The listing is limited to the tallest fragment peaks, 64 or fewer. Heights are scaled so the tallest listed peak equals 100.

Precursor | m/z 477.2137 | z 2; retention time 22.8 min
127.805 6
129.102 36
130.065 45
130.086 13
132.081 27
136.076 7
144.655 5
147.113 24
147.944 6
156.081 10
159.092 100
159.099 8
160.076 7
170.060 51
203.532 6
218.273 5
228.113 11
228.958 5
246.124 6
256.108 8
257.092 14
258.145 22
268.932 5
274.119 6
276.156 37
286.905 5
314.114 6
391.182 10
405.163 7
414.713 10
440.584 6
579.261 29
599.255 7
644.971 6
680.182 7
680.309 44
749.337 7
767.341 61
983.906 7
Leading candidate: WSTSTDEK, 0.99
PTMs: none | Elemental formula: C40H60N10O17 | Calculated monoisotopic mass: 952.4138 Da | Mass error: -1.0 ppm | Backbone bonds with an ion: 6 of 7 | Protein match: THO complex subunit 7 homolog (LOC113505851, A0A7E5WUH8) | Measured neutral mass: 952.413 Da | Residues whose order the peaks leave open: S4-T5
What each peak is: y1 at 147.113, y2 at 276.156, y3 at 391.182, y5 at 579.261, y6 at 680.309, y7 at 767.341, b2 at 274.119, y1-H2O at 129.102, y1-NH3 at 130.086, y2-H2O at 258.145, y7-H2O at 749.337, b2-H2O at 256.108, a2 at 246.124, internal TSTD at 405.163, Imm-W at 159.092

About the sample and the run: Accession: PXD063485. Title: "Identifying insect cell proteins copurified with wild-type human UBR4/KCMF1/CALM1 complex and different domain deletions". Origin (species): Trichoplusia ni. Sample conditions: strain: High Five cells; material: purified recombinant human UBR4/KCMF1/CALM1 complex with copurified insect proteins; extract: HisTrap affinity and size-exclusion purification. Proteins were cut into peptides with trypsin. The spectra come from Orbitrap Exploris 480, and fragmentation was by HCD.